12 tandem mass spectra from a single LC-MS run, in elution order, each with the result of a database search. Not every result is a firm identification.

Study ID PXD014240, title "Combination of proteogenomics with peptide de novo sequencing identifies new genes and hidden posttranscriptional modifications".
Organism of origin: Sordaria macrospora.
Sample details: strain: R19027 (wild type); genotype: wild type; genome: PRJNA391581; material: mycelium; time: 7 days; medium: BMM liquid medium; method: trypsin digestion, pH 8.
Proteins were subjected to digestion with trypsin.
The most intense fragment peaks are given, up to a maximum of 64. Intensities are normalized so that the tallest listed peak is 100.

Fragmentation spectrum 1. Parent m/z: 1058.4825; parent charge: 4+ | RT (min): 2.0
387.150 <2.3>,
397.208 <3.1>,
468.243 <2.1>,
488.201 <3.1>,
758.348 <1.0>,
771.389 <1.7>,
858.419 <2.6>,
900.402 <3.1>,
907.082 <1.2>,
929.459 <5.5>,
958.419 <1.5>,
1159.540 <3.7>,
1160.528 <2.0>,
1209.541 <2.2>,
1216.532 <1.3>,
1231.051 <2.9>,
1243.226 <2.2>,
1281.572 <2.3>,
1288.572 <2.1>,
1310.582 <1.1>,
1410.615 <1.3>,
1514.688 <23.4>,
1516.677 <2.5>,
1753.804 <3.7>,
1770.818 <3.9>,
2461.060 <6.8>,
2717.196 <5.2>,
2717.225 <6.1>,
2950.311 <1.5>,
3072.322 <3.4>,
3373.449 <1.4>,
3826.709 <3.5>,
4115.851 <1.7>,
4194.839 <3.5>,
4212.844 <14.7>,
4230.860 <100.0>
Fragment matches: no ion series assigned
Peptide candidates: not identified

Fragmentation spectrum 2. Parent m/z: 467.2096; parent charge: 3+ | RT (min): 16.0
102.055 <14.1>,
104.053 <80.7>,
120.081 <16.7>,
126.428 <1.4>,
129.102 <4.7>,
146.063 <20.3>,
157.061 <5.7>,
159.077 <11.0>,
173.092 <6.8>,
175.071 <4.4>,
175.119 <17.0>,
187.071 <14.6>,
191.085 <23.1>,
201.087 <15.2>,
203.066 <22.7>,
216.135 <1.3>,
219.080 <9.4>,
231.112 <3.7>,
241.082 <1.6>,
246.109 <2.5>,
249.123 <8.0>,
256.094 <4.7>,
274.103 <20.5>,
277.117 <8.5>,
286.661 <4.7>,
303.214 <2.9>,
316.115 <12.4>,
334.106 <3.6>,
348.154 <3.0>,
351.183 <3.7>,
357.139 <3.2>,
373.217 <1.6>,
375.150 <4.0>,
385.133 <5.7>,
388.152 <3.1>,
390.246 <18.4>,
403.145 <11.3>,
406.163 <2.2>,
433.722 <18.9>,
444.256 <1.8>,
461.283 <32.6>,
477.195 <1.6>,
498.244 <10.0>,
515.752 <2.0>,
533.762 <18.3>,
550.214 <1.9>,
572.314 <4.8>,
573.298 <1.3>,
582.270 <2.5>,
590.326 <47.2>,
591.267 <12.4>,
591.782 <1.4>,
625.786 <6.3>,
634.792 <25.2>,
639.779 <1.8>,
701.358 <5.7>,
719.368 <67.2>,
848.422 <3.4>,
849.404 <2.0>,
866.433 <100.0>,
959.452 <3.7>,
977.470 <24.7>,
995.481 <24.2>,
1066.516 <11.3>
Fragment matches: no ion series assigned
Peptide candidates: no reliable match

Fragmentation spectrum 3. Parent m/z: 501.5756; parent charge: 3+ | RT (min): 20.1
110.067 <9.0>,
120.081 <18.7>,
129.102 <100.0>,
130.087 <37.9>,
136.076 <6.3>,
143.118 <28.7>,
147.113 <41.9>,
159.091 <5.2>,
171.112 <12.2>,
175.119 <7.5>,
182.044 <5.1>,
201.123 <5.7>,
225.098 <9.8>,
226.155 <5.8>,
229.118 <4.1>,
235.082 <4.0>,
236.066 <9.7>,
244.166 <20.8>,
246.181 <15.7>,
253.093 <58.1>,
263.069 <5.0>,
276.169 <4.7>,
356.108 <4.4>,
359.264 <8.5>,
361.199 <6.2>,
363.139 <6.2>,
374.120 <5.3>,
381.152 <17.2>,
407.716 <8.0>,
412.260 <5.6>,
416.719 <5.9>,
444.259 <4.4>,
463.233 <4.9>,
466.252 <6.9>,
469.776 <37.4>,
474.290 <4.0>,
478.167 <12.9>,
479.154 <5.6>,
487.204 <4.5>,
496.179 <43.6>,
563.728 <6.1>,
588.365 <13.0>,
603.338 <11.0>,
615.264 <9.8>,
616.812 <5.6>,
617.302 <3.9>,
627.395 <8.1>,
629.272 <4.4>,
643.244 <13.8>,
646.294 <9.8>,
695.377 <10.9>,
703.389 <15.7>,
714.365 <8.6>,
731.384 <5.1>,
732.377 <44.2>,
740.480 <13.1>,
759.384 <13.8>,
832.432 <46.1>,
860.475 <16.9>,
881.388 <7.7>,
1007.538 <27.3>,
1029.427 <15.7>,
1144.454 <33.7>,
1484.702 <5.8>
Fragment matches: no ion series assigned
Peptide candidates: unidentified
A peptide near this m/z would explain some peaks: DHQNFKEEDIVK (3+, m/z 501.25): 147.113 y1 | 246.181 y2 | 253.093 b2 | 359.264 y3 | 381.152 b3 | 474.290 y4 | 603.338 y5 | 732.377 y6 | 860.475 y7 | 1007.538 y8

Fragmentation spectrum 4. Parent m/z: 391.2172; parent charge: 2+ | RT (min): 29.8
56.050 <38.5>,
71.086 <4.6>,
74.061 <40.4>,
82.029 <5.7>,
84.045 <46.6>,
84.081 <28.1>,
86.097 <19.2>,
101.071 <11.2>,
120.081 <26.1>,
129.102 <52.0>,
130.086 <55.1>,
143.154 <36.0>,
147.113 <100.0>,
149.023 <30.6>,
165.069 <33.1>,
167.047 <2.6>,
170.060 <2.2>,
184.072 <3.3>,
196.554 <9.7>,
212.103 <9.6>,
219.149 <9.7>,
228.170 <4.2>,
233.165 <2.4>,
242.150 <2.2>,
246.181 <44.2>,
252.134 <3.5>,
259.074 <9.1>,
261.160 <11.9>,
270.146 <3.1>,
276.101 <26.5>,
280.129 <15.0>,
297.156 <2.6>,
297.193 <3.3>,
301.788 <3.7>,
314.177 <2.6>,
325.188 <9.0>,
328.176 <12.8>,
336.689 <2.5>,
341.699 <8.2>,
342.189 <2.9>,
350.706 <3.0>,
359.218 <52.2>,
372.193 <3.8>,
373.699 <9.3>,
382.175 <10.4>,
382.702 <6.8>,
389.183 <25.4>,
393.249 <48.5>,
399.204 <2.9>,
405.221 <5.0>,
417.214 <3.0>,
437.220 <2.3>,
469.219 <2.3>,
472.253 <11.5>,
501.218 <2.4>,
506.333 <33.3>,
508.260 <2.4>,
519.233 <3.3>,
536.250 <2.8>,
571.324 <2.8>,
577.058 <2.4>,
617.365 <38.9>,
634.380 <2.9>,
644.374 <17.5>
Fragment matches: no ion series assigned
Peptide candidates: unidentified

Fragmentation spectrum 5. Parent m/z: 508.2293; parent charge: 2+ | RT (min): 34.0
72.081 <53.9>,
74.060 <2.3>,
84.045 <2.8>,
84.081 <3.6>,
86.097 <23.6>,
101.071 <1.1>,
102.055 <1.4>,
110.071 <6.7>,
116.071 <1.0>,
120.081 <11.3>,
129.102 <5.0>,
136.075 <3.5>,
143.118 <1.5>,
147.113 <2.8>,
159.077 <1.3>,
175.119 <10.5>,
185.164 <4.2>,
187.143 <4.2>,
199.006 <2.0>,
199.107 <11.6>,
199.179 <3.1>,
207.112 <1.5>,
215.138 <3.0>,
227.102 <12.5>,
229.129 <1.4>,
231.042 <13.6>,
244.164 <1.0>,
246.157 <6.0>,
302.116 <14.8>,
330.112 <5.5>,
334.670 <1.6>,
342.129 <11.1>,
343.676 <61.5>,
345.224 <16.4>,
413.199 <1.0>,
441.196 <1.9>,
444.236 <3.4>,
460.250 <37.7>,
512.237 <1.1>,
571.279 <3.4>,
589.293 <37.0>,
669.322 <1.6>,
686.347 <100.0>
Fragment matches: no ion series assigned
Peptide candidates: unknown

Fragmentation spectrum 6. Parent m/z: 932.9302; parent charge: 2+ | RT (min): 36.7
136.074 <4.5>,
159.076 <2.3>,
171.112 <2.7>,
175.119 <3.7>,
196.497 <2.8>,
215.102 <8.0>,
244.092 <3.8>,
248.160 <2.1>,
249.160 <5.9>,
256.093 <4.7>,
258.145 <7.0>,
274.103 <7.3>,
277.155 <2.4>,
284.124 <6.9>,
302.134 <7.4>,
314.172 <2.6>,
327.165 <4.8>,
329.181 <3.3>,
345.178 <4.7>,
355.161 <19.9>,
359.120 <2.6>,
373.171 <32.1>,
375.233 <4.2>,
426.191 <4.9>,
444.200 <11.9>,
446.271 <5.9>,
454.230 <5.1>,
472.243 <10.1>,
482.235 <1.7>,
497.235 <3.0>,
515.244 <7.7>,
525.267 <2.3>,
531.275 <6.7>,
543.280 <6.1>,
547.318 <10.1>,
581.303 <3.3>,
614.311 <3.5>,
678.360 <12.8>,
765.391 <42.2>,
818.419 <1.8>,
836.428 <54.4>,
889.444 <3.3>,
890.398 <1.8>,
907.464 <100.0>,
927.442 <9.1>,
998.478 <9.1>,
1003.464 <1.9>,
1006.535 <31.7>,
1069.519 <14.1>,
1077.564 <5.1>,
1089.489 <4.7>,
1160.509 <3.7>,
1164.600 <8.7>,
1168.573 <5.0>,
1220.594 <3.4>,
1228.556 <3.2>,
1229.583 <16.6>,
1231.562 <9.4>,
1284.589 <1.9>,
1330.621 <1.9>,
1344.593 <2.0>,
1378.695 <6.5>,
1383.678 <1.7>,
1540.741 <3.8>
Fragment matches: no ion series assigned
Peptide candidates: none found

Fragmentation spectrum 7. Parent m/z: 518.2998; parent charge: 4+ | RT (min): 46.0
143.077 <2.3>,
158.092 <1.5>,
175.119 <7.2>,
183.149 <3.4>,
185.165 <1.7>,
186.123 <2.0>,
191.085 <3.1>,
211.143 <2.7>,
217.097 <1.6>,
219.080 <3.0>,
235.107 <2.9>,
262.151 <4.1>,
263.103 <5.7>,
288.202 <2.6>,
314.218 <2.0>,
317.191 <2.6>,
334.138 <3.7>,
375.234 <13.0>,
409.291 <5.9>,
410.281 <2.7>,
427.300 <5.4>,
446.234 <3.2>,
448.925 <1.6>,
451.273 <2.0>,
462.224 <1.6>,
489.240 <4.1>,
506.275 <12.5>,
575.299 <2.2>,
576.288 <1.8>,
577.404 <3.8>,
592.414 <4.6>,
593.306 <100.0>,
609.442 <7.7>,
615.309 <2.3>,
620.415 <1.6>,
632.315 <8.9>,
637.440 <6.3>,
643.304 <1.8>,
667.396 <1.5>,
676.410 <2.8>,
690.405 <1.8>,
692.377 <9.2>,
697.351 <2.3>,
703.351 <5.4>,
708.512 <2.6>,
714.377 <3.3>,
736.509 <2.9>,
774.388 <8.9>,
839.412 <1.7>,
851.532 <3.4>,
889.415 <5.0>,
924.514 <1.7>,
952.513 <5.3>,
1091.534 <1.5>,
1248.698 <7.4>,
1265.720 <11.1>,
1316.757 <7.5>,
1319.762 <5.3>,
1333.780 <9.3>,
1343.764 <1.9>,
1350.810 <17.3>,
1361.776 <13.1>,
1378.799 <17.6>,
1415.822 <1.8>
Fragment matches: no ion series assigned
Peptide candidates: unassigned

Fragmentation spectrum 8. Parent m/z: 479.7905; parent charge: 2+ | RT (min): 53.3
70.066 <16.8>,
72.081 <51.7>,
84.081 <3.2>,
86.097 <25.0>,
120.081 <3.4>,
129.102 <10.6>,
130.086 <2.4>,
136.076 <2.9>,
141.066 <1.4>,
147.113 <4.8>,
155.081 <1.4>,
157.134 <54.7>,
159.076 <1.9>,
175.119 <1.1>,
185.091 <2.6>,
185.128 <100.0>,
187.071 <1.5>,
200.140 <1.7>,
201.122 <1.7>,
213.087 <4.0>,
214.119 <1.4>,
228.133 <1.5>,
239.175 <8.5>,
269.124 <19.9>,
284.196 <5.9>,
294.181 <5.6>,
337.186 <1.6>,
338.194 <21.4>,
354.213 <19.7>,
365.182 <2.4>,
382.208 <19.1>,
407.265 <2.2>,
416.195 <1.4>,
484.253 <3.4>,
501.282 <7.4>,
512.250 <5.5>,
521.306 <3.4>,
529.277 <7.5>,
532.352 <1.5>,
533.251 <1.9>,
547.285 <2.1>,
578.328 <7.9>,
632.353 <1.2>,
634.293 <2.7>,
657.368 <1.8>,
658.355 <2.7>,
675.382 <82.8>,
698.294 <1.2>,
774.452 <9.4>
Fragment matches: no ion series assigned
Peptide candidates: none found

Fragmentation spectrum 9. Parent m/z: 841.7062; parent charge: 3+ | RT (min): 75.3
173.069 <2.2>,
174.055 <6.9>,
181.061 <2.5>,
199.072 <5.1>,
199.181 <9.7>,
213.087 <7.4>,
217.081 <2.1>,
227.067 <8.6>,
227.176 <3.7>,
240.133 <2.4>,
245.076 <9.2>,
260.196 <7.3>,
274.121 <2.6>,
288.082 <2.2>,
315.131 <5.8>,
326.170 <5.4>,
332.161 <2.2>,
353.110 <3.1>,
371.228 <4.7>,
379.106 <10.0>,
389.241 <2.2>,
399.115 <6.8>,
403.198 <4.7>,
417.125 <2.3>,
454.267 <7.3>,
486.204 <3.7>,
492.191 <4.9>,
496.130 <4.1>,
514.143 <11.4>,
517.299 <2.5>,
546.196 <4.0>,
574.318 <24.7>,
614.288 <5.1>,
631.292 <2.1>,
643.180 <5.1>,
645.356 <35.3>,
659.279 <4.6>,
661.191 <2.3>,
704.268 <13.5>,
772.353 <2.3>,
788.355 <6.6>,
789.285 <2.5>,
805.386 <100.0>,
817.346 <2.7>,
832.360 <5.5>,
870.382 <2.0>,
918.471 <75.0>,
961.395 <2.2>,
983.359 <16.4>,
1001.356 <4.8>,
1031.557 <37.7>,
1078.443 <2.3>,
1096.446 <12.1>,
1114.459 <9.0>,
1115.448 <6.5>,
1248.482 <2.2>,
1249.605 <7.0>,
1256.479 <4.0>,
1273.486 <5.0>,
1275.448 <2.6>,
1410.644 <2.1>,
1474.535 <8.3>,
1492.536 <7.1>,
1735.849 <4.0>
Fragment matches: no ion series assigned
Peptide candidates: no confident match

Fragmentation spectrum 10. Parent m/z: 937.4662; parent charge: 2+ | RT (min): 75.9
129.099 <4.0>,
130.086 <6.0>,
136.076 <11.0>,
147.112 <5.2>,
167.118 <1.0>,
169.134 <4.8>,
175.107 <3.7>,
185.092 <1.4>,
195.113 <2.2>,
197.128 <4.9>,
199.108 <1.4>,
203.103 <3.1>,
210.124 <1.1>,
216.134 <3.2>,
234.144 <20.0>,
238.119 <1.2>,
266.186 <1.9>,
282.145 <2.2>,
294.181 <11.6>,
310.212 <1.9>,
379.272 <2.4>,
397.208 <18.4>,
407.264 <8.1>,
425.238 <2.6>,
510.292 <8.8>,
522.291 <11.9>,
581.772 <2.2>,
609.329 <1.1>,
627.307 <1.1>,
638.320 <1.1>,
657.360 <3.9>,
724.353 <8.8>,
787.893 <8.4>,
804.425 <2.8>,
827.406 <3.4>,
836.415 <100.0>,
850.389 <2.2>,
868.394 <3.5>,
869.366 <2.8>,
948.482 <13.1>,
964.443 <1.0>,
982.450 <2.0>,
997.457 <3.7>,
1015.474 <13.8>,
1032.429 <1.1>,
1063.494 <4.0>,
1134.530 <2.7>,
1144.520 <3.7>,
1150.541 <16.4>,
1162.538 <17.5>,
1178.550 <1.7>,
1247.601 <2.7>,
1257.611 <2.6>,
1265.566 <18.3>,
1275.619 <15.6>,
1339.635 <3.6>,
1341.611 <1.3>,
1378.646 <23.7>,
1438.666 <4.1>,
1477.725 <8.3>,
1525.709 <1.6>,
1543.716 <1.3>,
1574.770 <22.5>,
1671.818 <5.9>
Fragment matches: no ion series assigned
Peptide candidates: no peptide assigned

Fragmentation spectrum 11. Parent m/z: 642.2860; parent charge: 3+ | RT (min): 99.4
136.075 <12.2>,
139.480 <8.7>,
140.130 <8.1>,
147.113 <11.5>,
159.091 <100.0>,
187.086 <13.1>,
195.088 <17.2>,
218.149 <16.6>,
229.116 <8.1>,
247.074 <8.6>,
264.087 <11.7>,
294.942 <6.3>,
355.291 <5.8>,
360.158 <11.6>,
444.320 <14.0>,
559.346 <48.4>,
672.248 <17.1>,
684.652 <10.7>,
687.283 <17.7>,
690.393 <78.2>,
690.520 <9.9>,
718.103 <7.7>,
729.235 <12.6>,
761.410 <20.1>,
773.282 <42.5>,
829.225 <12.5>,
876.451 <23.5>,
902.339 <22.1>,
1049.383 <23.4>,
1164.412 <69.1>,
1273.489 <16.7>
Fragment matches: no ion series assigned
Peptide candidates: unassigned

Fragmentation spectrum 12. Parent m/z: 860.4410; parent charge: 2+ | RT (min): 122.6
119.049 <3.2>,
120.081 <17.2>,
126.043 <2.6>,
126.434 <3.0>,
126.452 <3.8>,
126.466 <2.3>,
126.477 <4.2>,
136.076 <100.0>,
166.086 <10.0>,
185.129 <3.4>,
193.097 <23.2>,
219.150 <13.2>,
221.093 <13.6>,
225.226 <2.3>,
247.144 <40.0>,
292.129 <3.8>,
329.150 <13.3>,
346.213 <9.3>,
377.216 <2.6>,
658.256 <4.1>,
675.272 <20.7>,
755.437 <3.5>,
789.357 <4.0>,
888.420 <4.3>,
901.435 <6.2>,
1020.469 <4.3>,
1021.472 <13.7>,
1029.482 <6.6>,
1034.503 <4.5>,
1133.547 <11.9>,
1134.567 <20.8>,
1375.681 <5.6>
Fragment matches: no ion series assigned
Peptide candidates: unknown